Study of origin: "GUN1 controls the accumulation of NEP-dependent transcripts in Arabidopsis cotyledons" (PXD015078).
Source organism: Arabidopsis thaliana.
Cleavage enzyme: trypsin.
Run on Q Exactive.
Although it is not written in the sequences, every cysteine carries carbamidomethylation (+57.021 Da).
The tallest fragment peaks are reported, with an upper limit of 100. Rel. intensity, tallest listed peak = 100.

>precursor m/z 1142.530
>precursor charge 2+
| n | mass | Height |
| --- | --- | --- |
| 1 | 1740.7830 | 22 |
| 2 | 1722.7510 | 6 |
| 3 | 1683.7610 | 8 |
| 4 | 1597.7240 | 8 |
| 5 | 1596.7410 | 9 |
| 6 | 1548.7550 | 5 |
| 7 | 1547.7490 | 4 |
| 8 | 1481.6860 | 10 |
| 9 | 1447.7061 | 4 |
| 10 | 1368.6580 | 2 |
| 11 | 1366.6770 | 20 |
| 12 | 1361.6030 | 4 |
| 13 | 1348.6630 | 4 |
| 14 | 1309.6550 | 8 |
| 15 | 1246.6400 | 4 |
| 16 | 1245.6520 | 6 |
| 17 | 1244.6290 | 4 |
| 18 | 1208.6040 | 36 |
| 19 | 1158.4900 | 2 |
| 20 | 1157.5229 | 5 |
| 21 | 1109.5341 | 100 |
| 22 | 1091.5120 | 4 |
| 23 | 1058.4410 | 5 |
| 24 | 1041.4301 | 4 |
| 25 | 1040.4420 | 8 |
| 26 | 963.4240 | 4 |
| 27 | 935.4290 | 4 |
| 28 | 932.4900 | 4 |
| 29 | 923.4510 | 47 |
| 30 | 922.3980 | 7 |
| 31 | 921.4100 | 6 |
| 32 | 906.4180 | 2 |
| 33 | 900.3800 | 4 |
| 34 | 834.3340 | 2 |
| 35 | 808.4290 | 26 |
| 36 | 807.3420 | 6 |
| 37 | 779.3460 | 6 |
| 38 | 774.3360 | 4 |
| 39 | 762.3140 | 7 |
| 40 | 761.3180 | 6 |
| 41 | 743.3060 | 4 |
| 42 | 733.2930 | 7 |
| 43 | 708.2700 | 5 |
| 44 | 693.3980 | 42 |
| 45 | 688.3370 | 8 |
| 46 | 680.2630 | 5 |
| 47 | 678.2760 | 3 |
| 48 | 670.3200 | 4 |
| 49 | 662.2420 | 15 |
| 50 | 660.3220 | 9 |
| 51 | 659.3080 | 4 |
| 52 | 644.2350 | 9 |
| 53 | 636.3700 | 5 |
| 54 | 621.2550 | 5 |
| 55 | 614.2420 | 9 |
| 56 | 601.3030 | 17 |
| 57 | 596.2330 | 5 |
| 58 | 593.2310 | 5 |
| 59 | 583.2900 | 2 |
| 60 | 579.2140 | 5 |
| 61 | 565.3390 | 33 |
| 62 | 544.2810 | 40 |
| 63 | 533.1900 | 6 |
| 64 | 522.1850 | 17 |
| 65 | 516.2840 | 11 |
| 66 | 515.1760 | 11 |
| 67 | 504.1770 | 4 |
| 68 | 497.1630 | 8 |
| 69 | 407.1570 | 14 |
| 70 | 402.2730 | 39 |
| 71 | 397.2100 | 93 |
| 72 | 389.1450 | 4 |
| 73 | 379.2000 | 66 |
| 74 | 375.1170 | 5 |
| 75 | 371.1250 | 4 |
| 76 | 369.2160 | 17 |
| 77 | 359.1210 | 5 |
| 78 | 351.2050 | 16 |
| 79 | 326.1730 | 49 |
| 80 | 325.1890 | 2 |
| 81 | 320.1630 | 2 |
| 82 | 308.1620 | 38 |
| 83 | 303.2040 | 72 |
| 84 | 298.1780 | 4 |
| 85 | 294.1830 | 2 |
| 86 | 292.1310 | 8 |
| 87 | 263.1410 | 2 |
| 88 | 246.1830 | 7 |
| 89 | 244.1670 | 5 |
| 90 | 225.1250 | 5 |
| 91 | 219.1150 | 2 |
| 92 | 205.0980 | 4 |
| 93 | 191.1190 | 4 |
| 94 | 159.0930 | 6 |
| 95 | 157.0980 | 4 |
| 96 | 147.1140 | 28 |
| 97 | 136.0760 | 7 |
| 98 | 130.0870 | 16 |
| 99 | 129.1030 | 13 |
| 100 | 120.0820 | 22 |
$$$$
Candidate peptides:
#1 [-17.0265]-QLTAFGSDDGTVWDDGAYVGVK, 99%
Calculated mass: 2283.0332 Da | Matched intensity: 79% | Backbone bonds with an ion: 20 of 21 | From protein: PYK10-binding protein 1 (PBP1, O04314) | Species: Arabidopsis thaliana | Neutral mass: 2283.045 Da | Order taken from the database: Q1-L2
Fragment ions:
mz,ion
147.1140,y1
246.1830,y2
303.2040,y3
402.2730,y4
565.3390,y5
636.3700,y6
693.3980,y7
808.4290,y8
923.4510,y9
1109.5341,y10
1208.6040,y11
1309.6550,y12
1366.6770,y13
1481.6860,y14
1596.7410,y15
1683.7610,y16
1740.7830,y17
225.1250,b2
326.1730,b3
397.2100,b4
544.2810,b5
601.3030,b6
688.3370,b7
1361.6030,b13
129.1030,y1-H2O
130.0870,y1-NH3
906.4180,y9-NH3
1091.5120,y10-H2O
1348.6630,y13-H2O
935.4290,y18-H2O^2
308.1620,b3-H2O
379.2000,b4-H2O
583.2900,b6-H2O
670.3200,b7-H2O
900.3800,b9-H2O
1058.4410,b11-H2O
1157.5229,b12-H2O
1158.4900,b12-NH3
298.1780,a3
369.2160,a4
516.2840,a5
157.0980,int. VG
191.1190,int. AF-CO
205.0980,int. FG
219.1150,int. AF
263.1410,int. YV
292.1310,int. FGS
320.1630,int. TAF
359.1210,int. DDGA
375.1170,int. GSDD
407.1570,int. FGSD
120.0820,immonium F
136.0760,immonium Y
159.0930,immonium W